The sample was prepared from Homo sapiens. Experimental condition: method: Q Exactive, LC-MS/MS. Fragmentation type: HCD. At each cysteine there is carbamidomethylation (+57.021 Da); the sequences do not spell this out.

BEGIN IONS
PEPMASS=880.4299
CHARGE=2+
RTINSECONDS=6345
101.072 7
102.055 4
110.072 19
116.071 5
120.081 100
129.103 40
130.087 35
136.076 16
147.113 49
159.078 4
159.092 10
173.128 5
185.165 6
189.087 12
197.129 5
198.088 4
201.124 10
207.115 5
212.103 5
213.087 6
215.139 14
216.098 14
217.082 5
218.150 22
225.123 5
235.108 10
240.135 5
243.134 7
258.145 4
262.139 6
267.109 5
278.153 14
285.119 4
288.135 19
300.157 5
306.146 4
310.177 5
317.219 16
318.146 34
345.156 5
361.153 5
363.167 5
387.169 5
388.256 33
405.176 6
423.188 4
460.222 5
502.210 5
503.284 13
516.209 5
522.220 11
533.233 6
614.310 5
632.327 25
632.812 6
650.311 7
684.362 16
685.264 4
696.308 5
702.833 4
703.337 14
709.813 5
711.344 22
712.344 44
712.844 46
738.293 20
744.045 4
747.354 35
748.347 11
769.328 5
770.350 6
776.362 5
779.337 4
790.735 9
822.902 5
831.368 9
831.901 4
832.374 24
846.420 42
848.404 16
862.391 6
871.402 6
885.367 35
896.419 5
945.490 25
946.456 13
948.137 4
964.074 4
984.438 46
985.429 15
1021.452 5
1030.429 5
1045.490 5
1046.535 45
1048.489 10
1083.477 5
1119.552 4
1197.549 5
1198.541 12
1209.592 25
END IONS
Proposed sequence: STFSQYTVVDEN[Deamidated]AVAK (firm)
Mods: deamidation on N12
Calculated mass: 1758.8312 Da
Error: +8.0 ppm
Backbone bonds with an ion: 14 of 15
Precursor neutral mass: 1758.845 Da
Annotation: {"immonium Q": 101.072, "immonium E": 102.055, "immonium F": 120.081, "y1-18": 129.103, "y1-17": 130.087, "immonium Y": 136.076, "y1": 147.113, "b2": 189.087, "int SQ-18": 198.088, "y2-17": 201.124, "int FS-28": 207.115, "int SQ": 216.098, "y2": 218.150, "int FS": 235.108, "y3": 317.219, "b3-18": 318.146, "int FSQ-18": 345.156, "int FSQ": 363.167, "y4": 388.256, "b4-18": 405.176, "b4": 423.188, "y5": 503.284, "b5-18": 533.233, "y6-18": 614.310, "y6": 632.327, "y13^2": 712.844, "y7": 747.354, "y8": 846.420, "b8-18": 896.419, "y9": 945.490, "y10": 1046.535, "y11": 1209.592}
Probable second peptide in the scan: LSGSAM[Oxidation]NVVFSEDEMK (2+), giving b3 258.145, y2 278.153, y4 522.220, b8 776.362, y7 885.367, y8 984.438, y10 1197.549